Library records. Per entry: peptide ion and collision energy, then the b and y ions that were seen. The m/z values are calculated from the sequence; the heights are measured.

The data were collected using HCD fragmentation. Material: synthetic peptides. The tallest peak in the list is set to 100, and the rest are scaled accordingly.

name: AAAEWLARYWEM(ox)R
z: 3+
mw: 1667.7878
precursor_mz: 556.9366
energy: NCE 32
peakList:
  143.081: 40  # b2
  175.119: 4  # y1
  214.119: 12  # b3
  322.154: 10  # y2
  343.161: 5  # b4
  451.197: 1  # y3
  478.724: 3  # y6²⁺
  514.243: 20  # y7²⁺
  529.241: 1  # b5
  570.785: 28  # y8²⁺
  637.276: 2  # y4
  663.824: 71  # y9²⁺
  728.346: 49  # y10²⁺
  763.864: 100  # y11²⁺
  799.383: 22  # y12²⁺

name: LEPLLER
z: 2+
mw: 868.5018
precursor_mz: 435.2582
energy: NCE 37
peakList:
  175.119: 61  # y1
  243.134: 21  # b2
  304.162: 6  # y2
  314.195: 18  # y5²⁺
  417.246: 56  # y3
  530.330: 62  # y4
  627.382: 100  # y5

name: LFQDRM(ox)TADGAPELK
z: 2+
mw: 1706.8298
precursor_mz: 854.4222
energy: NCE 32
peakList:
  147.113: 29  # y1
  260.197: 64  # y2
  486.292: 100  # y4
  557.329: 4  # y5
  576.261: 7  # b10²⁺
  602.803: 14  # y11²⁺
  611.780: 5  # b11²⁺
  614.351: 43  # y6
  724.827: 11  # b13²⁺
  729.378: 6  # y7
  800.415: 7  # y8
  1094.494: 30  # b9
  1151.515: 4  # b10
  1222.552: 62  # b11
  1448.647: 19  # b13

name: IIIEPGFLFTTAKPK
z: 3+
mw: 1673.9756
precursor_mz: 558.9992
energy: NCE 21
peakList:
  147.113: 1  # y1
  227.175: 50  # b2
  244.166: 2  # y2
  272.676: 1  # y5²⁺
  323.200: 1  # y6²⁺
  340.259: 3  # b3
  372.261: 1  # y3
  396.734: 2  # y7²⁺
  443.298: 1  # y4
  453.276: 1  # y8²⁺
  469.302: 2  # b4
  526.811: 1  # y9²⁺
  544.345: 1  # y5
  555.321: 1  # y10²⁺
  603.848: 43  # y11²⁺
  623.376: 1  # b6
  645.393: 2  # y6
  668.369: 12  # y12²⁺
  716.416: 1  # b13²⁺
  724.911: 100  # y13²⁺
  770.445: 1  # b7
  781.453: 10  # y14²⁺
  792.461: 1  # y7
  883.529: 1  # b8
  905.545: 1  # y8
  1030.597: 1  # b9
  1052.614: 1  # y9
  1109.635: 1  # y10
  1206.688: 2  # y11
  1303.730: 1  # b12
  1335.731: 1  # y12

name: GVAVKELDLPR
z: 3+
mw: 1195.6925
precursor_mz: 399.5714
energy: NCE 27
peakList:
  136.589: 1  # y2²⁺
  157.097: 32  # b2
  175.119: 5  # y1
  193.132: 1  # y3²⁺
  228.134: 5  # b3
  272.172: 22  # y2
  307.187: 1  # y5²⁺
  327.203: 1  # b4
  385.256: 35  # y3
  435.756: 97  # y7²⁺
  455.298: 1  # b5
  485.290: 21  # y8²⁺
  500.283: 25  # y4
  511.798: 6  # b10²⁺
  520.809: 100  # y9²⁺
  570.343: 1  # y10²⁺
  584.340: 3  # b6
  613.367: 33  # y5
  697.424: 1  # b7
  742.409: 59  # y6
  812.451: 3  # b8
  870.504: 26  # y7
  969.573: 1  # y8

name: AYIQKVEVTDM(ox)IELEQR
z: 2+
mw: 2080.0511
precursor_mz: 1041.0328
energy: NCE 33
peakList:
  175.119: 19  # y1
  235.108: 100  # b2
  303.178: 59  # y2
  348.192: 50  # b3
  476.250: 19  # b4
  545.304: 20  # y4
  604.345: 16  # b5
  674.347: 16  # y5
  703.414: 68  # b6
  832.456: 25  # b7
  1049.493: 21  # y8
  1150.541: 57  # y9
  1249.609: 21  # y10
  1378.652: 82  # y11
  1477.720: 26  # y12